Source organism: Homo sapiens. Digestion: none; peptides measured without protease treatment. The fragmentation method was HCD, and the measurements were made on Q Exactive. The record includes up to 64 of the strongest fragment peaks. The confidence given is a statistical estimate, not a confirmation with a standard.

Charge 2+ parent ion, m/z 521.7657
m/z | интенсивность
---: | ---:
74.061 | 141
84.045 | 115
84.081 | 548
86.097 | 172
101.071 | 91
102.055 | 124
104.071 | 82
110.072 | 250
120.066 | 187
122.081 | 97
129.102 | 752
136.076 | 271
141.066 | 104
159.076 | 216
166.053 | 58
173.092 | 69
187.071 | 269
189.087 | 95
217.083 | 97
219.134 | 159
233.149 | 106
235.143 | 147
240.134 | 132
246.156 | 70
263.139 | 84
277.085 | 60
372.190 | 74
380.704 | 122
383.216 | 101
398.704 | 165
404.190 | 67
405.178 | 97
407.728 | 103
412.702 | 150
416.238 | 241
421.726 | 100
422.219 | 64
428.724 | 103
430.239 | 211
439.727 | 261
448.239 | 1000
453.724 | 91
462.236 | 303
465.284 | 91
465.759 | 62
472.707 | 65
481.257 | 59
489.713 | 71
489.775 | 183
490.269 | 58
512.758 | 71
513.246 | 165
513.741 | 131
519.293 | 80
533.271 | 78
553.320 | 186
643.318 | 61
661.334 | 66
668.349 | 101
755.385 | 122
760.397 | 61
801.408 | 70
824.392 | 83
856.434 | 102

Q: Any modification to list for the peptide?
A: Yes. To report: oxidation on M3.

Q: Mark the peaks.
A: y1 +T 120.066, y2 +V 219.134, b3 +KEM(ox) 405.178, b4 +K 533.271, b5 +Q 661.334, b6 +Y 824.392, b6²⁺ 412.702, b7²⁺ +V 462.236, y1-H2O 102.055, b2-H2O 240.134, b5-H2O 643.318, b6-CH4SO 760.397, b6-NH3²⁺ 404.190, b7-NH3²⁺ 453.724, prec-H2O²⁺ 512.758, prec-NH3²⁺ 513.246, internal-KQYV 519.293, imm. T 74.061, imm. E-H2O 84.045, imm. K-NH3 84.081, imm. Q 101.071, imm. Y 136.076

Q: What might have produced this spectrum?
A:
1. KEM(ox)KQYVT | 0.99

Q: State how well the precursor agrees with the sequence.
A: theoretical_mz=521.7655; error=+0.3 ppm.